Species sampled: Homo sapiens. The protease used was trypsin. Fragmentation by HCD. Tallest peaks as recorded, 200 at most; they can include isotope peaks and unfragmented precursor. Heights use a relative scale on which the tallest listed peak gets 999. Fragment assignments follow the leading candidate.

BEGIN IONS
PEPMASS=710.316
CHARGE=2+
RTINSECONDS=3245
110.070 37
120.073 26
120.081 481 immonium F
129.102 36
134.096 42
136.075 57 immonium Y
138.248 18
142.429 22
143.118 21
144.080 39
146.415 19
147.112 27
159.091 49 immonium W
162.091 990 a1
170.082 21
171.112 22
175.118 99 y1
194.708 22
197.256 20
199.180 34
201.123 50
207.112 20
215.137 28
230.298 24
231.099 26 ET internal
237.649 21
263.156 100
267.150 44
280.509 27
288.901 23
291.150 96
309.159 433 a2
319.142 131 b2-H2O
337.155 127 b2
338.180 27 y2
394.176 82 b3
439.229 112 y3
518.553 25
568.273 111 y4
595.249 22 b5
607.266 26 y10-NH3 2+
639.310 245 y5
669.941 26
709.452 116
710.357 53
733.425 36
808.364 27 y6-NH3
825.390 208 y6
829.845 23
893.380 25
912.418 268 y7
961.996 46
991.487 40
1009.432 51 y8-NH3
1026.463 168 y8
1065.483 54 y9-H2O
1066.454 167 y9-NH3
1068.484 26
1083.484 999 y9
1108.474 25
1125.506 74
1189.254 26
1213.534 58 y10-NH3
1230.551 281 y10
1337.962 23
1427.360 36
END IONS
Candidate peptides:
1. (+42.01)-FFGNSWAETYR [very strong]
PTMs: acetylation on the N-terminus
Monoisotopic mass: 1418.6255 Da
Bonds covered: 10 of 10
Residues the ladder does not order: none